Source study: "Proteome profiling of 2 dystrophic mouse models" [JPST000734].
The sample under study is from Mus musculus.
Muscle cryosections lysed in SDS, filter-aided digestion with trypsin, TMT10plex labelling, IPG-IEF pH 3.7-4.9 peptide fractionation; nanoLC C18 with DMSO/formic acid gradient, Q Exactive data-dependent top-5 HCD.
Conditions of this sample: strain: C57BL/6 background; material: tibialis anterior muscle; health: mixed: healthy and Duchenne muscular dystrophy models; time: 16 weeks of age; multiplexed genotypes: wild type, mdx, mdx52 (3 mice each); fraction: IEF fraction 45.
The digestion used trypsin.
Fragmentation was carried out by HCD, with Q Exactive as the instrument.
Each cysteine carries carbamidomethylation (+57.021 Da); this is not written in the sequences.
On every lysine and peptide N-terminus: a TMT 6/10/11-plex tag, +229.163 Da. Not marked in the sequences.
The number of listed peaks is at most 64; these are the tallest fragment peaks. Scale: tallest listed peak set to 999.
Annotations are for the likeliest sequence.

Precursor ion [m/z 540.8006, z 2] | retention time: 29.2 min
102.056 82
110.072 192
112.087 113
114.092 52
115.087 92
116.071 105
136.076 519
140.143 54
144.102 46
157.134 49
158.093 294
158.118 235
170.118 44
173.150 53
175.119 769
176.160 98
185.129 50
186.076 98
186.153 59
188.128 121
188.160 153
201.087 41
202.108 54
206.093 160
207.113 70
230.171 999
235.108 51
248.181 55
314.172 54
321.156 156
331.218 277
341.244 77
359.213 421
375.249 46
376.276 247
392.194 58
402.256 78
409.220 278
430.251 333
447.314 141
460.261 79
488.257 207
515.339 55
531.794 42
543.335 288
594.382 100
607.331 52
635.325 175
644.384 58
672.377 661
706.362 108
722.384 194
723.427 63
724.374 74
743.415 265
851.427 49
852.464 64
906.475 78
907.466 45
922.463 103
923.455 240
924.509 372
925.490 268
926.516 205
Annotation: 102.056 -> imm E | 112.087 -> imm R-NH3 | 136.076 -> imm Y | 157.134 -> int(AL-CO) | 158.093 -> y1-NH3+ | 175.119 -> y1+ | 185.129 -> int(AL) | 201.087 -> int(EA) | 207.113 -> int(AY-CO) | 230.171 -> intact tag | 235.108 -> int(AY) | 314.172 -> int(ALE) | 321.156 -> y2-NH3+ | 331.218 -> a1+ | 359.213 -> b1+ | 392.194 -> y3-NH3+ | 402.256 -> a2+ | 409.220 -> y3+ | 430.251 -> b2+ | 515.339 -> a3+ | 531.794 -> prec-H2O++ | 543.335 -> b3+ | 644.384 -> a4+ | 672.377 -> b4+ | 722.384 -> y6+ | 743.415 -> b5+ | 906.475 -> b6+
Proposed sequence: EALEAYR
Confidence in the match: very high, 99%
Elemental formula: C45[13C]4H78N11[15N]O15
Monoisotopic mass: 1079.5814 Da
Mass error: +4.8 ppm
Intensity explained: 59%
Bonds covered: 6 of 6
Protein: DNA polymerase epsilon subunit 3 (Pole3, Q9JKP7)
Protein positions: 87-93
Taxon: Mus musculus
Precursor neutral mass: 1079.587 Da